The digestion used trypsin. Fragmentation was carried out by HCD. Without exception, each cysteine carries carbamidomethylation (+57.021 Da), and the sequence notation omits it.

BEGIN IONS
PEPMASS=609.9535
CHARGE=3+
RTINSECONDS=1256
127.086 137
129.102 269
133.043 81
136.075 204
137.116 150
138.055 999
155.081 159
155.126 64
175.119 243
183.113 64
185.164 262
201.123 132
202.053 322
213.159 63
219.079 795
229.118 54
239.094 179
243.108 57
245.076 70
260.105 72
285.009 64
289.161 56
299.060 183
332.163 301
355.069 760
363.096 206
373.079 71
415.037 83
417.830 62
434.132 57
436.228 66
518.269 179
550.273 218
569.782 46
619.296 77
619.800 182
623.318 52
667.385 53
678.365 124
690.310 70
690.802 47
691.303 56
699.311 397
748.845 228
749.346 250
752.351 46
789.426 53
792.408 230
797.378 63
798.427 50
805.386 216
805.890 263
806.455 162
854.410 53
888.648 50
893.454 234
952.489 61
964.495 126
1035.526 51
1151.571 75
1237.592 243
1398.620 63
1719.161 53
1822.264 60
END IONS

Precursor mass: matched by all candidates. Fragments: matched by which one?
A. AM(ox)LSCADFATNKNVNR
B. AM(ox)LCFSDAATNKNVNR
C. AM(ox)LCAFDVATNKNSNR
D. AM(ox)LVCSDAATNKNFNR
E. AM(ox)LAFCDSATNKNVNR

Candidate D.

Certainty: 99%
Fragment assignments: Imm-C(cam) at 133.043, b(2)-CH4SO at 155.081, y(1) at 175.119, b(2) at 219.079, y(2) at 289.161, b(3) at 332.163, int CSD at 363.096, int CSDA at 434.132, y(3) at 436.228, y(9)++ at 518.269, y(4) at 550.273, y(11)++ at 619.296, y(5) at 678.365, y(12)-H2O++ at 690.310, y(12)-NH3++ at 690.802, y(12)-NH3++ M+1 at 691.303, y(12)++ at 699.311, y(13)++ at 748.845, y(13)++ M+1 at 749.346, y(6) at 792.408, y(14)++ at 805.386, y(14)++ M+1 at 805.890, y(7) at 893.454, y(8) at 964.495, y(9) at 1035.526, y(11) at 1237.592